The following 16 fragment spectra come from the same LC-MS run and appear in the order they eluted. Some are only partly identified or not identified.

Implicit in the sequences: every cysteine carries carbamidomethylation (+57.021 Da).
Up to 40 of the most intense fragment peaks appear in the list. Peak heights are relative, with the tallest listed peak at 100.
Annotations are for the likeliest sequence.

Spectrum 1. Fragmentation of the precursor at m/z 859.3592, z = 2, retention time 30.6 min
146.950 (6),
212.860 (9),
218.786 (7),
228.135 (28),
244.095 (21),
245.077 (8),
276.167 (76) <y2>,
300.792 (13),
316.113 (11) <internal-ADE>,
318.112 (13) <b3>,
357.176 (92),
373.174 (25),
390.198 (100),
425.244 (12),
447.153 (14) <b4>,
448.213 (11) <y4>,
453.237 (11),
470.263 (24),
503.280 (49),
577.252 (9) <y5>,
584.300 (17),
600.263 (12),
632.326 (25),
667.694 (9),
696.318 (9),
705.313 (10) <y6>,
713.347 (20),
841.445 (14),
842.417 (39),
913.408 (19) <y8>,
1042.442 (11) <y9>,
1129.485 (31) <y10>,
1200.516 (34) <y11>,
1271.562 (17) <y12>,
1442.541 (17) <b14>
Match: MADEAASEAHQEGDTR - very high, 99%
Modifications: none | Cleavages seen: 10 of 15

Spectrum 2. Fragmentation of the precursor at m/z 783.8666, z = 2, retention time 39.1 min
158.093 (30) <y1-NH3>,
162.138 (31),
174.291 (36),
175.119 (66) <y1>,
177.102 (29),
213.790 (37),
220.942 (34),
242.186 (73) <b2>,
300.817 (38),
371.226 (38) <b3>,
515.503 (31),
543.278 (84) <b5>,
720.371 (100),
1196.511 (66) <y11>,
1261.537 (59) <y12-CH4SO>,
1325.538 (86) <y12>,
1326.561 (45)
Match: LKEGDSM[+15.9949]MGEQVAR - low, 55%; alternatively LKEGDSMM[+15.9949]GEQVAR - very low, 35%
The doubt is over which residue is modified.
Species: Rattus norvegicus

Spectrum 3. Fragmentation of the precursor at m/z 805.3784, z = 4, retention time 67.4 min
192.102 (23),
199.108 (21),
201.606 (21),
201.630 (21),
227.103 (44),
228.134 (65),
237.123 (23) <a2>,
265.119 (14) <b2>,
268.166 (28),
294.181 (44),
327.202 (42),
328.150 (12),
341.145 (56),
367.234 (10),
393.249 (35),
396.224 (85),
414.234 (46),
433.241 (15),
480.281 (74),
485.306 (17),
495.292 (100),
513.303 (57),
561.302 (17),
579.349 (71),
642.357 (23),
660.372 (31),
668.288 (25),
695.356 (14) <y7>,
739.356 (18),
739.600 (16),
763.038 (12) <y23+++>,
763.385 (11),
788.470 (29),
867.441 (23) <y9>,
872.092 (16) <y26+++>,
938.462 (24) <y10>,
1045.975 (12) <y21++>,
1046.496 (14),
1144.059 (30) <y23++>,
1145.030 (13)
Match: YTPENPTEPVNTSAGHYGVEHATAATTSSTK - low, 60%

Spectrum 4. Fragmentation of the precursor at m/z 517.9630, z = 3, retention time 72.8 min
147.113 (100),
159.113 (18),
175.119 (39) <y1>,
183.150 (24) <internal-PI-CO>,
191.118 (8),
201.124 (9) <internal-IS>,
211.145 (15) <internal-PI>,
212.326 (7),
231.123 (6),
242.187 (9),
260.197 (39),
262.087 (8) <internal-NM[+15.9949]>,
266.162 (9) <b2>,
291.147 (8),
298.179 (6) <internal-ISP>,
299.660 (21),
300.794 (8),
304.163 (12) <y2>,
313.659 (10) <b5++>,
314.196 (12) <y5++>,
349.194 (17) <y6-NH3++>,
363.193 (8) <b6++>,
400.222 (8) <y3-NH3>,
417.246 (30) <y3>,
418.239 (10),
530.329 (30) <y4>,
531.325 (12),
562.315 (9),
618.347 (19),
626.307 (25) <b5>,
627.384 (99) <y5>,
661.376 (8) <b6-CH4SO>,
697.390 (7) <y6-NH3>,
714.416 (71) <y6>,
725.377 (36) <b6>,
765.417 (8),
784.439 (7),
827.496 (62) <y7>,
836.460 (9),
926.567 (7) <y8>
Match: KHNM[+15.9949]VVISPILER - very high, 99%
Modifications: oxidation on M4 | Cleavages seen: 9 of 12 | Species: Rattus norvegicus

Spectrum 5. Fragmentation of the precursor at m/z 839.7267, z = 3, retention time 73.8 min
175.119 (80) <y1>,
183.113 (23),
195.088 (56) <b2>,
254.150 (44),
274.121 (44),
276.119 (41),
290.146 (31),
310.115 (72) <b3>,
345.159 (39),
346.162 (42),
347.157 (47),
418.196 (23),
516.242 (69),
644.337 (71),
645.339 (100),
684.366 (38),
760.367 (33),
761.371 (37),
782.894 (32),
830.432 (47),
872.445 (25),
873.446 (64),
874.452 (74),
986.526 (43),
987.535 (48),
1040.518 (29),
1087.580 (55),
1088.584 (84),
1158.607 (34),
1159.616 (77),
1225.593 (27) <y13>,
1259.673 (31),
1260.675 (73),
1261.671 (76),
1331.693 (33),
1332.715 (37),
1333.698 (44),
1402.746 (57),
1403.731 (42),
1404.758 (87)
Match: GHDPSAHVLACFGGAGGQHACAIAR - low, 60%

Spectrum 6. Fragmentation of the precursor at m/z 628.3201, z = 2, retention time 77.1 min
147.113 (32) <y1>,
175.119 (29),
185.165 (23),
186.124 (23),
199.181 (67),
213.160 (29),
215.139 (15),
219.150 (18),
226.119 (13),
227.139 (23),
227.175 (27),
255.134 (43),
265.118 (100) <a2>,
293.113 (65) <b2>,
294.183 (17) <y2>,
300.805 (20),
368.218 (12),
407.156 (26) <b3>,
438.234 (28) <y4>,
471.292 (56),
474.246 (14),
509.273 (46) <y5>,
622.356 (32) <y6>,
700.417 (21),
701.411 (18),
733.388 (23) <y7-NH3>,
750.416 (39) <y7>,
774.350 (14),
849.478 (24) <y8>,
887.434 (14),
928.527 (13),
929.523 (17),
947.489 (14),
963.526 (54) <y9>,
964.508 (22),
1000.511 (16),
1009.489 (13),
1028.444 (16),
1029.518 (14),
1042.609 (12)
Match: YENVQIAGSFK - very high, 99%
Modifications: none | Cleavages seen: 8 of 10 | Species: Rattus norvegicus

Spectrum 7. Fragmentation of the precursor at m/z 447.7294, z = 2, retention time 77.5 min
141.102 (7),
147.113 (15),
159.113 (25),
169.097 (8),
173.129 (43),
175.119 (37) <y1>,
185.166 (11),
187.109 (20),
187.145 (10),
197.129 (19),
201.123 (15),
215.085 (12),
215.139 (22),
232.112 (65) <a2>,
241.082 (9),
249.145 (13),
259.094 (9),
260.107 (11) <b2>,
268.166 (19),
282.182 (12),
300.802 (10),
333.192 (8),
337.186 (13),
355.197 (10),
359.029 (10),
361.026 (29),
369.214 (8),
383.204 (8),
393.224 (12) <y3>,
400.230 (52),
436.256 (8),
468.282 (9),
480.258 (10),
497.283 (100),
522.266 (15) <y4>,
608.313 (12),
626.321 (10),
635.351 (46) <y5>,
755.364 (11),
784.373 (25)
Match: CVLEAFR - very high, 98%
Modifications: only the fixed ones | Cleavages seen: 4 of 6 | Species: Rattus norvegicus
Likely co-fragmented peptide: VSVISVEEPPQR (3+, m/z 447.25): b2 187.11, y3 400.23, y4 497.28, y5 626.32, y6 755.36

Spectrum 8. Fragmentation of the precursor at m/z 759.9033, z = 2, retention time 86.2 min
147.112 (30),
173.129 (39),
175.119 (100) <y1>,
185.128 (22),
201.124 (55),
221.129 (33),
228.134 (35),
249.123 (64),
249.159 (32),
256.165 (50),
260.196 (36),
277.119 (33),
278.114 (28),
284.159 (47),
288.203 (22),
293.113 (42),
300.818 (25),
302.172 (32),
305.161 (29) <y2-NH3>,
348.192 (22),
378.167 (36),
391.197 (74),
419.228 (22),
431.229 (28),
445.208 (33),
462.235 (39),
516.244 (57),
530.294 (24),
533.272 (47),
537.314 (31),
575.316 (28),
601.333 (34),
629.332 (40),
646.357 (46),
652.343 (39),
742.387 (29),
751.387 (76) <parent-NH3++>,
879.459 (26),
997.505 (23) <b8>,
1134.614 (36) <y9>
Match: NNREEQIITVFR - high, 90%
Modifications: none | Cleavages seen: 3 of 11 | Species: Rattus norvegicus

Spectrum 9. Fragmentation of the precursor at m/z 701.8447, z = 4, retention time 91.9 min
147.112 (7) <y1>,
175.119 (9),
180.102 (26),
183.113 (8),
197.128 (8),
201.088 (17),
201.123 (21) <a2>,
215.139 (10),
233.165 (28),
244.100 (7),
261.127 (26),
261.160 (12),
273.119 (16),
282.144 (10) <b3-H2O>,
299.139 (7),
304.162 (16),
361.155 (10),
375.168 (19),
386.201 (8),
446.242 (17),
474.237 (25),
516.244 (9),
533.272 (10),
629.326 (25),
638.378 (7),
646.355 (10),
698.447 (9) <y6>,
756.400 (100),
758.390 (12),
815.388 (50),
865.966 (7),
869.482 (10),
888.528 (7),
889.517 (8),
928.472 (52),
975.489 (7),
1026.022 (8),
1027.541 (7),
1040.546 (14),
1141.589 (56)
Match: EVAEYYAQNGNSAEKWEHPLVIEK - low, 60%
Likely co-fragmented peptide: IM[+15.9949]NVIGEPIDER (2+, m/z 701.35): y1 175.12, b2 261.13, y2 304.16, b3 375.17, b4 474.24, y5 629.33, y7 815.39, y8 928.47, y9 1027.54, y10 1141.59

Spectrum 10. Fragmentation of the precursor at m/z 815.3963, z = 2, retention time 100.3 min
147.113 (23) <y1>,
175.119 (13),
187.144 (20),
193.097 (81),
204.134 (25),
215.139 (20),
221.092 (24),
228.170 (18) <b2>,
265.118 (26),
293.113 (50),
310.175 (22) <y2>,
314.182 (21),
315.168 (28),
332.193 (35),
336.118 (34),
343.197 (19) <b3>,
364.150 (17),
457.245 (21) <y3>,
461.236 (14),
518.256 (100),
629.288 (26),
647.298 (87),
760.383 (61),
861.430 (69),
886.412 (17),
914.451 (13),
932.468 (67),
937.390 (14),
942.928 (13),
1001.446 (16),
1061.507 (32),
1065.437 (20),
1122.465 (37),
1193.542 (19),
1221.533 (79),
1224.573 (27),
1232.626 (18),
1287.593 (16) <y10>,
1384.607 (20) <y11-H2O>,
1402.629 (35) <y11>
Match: VKDMEDLENVFYK - high, 90%
Modifications: none | Cleavages seen: 5 of 12
Likely co-fragmented peptide: GYDYGPHFQGVYEATLEGEQGK (3+, m/z 815.70): y2 204.13, b2 221.09, y3 332.19, b3 336.12, y4 461.24, y5 518.26, y6 647.30, y7 760.38, y8 861.43, y9 932.47, y10 1061.51, b9 1065.44, b10 1122.47, b11 1221.53, y11 1224.57

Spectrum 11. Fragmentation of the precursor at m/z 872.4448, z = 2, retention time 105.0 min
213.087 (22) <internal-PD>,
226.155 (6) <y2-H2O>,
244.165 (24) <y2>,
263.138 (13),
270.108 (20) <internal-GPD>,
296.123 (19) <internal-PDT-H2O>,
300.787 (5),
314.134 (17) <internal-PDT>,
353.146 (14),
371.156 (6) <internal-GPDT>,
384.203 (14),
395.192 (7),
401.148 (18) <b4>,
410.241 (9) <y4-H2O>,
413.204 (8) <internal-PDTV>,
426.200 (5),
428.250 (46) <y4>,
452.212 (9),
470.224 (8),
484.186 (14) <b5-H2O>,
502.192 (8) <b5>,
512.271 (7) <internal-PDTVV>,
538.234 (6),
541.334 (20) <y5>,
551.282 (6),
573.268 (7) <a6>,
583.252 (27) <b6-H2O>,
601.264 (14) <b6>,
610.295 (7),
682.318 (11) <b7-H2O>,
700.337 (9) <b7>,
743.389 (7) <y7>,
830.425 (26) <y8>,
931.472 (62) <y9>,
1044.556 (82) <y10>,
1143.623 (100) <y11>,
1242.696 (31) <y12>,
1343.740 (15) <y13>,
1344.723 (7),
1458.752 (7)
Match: MGPDTVVITSSDLPSPK - very high, 99%
Modifications: none | Cleavages seen: 10 of 16

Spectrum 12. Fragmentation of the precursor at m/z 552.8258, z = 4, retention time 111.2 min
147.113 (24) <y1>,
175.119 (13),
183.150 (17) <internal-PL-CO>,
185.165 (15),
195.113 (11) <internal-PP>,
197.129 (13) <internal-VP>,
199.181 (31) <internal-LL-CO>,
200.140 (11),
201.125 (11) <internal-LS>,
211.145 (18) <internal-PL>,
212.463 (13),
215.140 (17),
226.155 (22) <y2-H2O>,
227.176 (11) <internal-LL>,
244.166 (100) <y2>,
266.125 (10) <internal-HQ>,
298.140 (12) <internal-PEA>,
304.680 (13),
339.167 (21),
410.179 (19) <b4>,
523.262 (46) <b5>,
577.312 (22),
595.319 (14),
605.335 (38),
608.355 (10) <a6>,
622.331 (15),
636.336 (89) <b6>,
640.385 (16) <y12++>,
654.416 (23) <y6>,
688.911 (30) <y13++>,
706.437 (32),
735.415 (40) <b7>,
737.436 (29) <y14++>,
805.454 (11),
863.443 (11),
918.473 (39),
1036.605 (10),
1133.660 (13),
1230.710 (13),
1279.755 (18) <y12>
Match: GSHQLLVPPPEALSKPLSIPK - high, 90%
Modifications: none | Cleavages seen: 9 of 20 | Species: Rattus norvegicus

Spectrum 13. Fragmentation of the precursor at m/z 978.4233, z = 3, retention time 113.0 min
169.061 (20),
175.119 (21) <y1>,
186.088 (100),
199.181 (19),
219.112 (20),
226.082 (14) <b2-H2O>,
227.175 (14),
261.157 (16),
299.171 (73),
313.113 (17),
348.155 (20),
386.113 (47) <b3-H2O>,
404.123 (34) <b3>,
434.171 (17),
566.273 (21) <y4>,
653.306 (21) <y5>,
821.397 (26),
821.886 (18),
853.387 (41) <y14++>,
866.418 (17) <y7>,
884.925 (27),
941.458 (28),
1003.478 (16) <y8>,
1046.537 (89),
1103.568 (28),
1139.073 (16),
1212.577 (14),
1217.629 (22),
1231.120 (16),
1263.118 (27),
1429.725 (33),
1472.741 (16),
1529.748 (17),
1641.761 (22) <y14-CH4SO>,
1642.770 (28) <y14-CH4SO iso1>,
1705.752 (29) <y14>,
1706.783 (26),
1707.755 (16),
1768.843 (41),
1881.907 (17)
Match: ENCMTNYTTIPTEIM[+15.9949]DHNVSPFM[+15.9949]R - high, 90%
Modifications: oxidation on M15 and oxidation on M23 | Cleavages seen: 7 of 23 | Species: Rattus norvegicus

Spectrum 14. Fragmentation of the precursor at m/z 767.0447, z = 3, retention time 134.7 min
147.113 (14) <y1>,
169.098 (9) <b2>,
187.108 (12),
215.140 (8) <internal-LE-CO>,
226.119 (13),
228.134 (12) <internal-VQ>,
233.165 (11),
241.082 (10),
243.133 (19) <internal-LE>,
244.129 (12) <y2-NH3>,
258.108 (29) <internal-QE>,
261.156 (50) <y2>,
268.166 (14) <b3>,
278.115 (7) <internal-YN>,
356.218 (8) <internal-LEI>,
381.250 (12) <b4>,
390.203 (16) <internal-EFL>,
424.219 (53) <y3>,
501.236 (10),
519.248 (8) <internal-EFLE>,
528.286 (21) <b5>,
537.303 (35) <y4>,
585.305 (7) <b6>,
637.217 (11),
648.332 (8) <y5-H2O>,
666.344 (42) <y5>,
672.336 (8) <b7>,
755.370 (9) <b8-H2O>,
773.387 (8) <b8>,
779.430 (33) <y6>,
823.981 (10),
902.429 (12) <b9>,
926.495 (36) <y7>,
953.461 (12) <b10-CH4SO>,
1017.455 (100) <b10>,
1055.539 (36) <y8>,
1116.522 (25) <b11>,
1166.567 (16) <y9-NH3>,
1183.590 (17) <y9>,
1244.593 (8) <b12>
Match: APVIM[+15.9949]GSTEDVQEFLEIYNK - very high, 99%
Modifications: oxidation on M5 | Cleavages seen: 18 of 19 | Species: Rattus norvegicus

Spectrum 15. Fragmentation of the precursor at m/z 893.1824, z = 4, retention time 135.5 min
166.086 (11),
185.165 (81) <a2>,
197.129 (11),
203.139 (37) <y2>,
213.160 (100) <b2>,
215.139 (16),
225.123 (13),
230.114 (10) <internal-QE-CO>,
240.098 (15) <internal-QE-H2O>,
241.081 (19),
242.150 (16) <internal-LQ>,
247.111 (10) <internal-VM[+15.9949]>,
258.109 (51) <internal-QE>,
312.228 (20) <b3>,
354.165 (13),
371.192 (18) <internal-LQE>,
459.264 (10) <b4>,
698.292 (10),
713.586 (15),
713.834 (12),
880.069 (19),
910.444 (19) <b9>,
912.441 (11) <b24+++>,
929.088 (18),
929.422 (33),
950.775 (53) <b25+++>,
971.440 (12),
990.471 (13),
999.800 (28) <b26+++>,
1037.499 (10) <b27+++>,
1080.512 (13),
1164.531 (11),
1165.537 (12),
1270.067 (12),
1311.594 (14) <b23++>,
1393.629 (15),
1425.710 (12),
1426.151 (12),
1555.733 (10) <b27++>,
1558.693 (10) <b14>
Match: VLVM[+15.9949]EGAGHPCYLDKPDEWHTGLLDFLQELA - high, 90%
Modifications: oxidation on M4 | Cleavages seen: 11 of 30

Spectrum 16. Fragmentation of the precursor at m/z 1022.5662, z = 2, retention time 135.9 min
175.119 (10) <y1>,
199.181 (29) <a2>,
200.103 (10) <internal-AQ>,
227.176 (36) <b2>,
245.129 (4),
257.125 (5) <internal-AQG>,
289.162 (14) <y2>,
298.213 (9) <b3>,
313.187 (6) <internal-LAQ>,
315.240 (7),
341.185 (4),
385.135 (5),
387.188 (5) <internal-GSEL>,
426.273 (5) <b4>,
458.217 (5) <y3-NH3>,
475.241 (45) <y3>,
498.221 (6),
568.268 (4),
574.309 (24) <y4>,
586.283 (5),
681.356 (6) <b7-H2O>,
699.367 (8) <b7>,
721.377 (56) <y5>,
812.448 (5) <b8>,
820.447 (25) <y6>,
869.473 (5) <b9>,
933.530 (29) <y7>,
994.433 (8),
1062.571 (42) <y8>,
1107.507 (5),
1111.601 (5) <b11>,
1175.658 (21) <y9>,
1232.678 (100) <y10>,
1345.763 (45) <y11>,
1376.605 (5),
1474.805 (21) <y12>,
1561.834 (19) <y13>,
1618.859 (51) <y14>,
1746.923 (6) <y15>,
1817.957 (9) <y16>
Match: LLAQGSELGLELVFVWNR - very high, 99%
Modifications: none | Cleavages seen: 16 of 17

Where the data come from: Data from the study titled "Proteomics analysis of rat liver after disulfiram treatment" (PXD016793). The origin of the sample is Rattus norvegicus. Liver homogenized in sodium deoxycholate buffer, reduced/alkylated (TCEP, chloroacetamide), trypsin digested, SDB-RPS StageTip cleanup; nanoLC C18 120 min gradient, Q Exactive HF-X DDA top20 HCD positive mode; MaxQuant LFQ. Sample details: strain: Sprague-Dawley; material: liver; treatment: none (standard diet alone); dose: 0 mg/kg body weight; medium: standard diet; time: 12 weeks. Proteins were cut into peptides with trypsin. Frag. method: HCD.